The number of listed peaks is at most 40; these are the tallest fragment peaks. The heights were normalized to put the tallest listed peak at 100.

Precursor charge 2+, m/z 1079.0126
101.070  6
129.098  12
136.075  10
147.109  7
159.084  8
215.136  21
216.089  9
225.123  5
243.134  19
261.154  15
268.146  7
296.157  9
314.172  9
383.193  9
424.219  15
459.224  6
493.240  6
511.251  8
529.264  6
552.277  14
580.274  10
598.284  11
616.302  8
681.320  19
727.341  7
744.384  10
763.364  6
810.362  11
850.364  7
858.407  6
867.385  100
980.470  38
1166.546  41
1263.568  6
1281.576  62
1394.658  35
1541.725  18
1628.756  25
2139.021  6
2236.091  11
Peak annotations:
261.154,y2
424.219,y3
552.277,y4
681.320,y5
810.362,y6
867.385,y7
980.470,y8
1166.546,y9
1281.576,y10
1394.658,y11
1541.725,y12
1628.756,y13
243.134,b2
314.172,b3
529.264,b5
763.364,b7
850.364,y7-NH3
1263.568,y10-H2O
225.123,b2-H2O
296.157,b3-H2O
383.193,b4-H2O
511.251,b5-H2O
598.284,b6-H2O
215.136,a2
101.070,immonium Q
136.075,immonium Y
Ranked matches:
1) ELASQSFIDWIGEEQYNK	almost certain, 99%
Error: +2.1 ppm
Backbone bonds with an ion: 14 of 17
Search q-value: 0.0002
Observed mass: 2156.011 Da

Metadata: Protease for the digest: trypsin.